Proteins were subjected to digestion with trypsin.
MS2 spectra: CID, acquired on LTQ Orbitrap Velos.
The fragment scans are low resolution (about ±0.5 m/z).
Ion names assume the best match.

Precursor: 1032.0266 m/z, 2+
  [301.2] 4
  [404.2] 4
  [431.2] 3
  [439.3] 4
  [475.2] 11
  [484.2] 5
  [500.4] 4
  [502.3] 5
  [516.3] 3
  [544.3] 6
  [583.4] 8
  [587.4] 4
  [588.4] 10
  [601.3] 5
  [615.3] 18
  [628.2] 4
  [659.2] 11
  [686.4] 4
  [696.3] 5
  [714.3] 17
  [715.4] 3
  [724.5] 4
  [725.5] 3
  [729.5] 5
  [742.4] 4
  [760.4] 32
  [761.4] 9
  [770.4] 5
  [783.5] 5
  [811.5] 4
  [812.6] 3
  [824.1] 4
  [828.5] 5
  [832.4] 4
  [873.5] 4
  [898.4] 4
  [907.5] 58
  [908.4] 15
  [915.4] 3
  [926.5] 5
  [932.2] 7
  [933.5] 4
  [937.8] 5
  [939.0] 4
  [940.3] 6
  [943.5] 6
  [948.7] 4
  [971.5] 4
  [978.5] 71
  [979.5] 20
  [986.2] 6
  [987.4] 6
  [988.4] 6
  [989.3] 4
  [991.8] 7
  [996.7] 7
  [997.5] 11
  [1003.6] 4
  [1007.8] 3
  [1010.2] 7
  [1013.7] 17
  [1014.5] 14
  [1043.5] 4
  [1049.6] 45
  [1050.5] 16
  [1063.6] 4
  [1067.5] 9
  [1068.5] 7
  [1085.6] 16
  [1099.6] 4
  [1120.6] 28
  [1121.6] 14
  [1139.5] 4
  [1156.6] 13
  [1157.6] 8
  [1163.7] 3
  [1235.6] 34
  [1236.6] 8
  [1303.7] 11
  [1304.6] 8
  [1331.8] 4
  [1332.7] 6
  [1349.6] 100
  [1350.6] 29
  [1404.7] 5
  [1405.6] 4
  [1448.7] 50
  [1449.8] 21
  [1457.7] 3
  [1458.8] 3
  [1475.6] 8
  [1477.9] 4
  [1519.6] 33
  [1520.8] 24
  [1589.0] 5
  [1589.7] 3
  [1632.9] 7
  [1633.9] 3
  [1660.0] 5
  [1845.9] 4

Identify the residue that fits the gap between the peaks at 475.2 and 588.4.
The gap amounts to 113.2; the matching residue is leucine or isoleucine (L/I) at residue mass 113.1.

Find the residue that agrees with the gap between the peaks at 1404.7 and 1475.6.
Peak-to-peak difference 70.9; matches alanine (A), residue mass 71.0.

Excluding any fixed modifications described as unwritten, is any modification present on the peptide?
Modifications to report: none.

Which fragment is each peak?
y4 (404.2), y5 +A (475.2), y6 +L (588.4), y7 +A (659.2), y8 +T (760.4), y9 +F (907.5), y10 +A (978.5), y11 +A (1049.6), y12 +A (1120.6), y13 +D (1235.6), y14 +N (1349.6), y15 +V (1448.7), y16 +A (1519.6), y17 +L (1632.9), b4 (431.2), b5 +L (544.3), b6 +A (615.3), b7 +V (714.3), b8 +N (828.5), b9 +D (943.5), b11 +AA (1085.6), b12 +A (1156.6), b13 +F (1303.7), b14 +T (1404.7), b15 +A (1475.6), b17 +LA (1660.0), b19 +DA (1845.9), y8-18 (742.4), y14-17 (1332.7), b7-18 (696.3), b8-17 (811.5), b9-17 (926.5), b10-17 (997.5), b11-18 (1067.5), b12-17 (1139.5), b15-18 (1457.7), a6 (587.4), a7 (686.4), a9 (915.4), b7 13C (715.4), y8 13C (761.4), y9 13C (908.4), y10 13C (979.5), y11 13C (1050.5), y12 13C (1121.6), b12 13C (1157.6), y13 13C (1236.6), b13 13C (1304.6), y14 13C (1350.6), b14 13C (1405.6), y15 13C (1449.8), y16 13C (1520.8), y17 13C (1633.9)

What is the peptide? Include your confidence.
MLADLAVNDAAAFTALADAAK (high, 99%)

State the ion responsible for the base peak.
m/z 1349.6 is identified as y14, representing the last 14 residues (NDAAAFTALADAAK), charge 1+.

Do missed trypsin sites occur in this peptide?
No.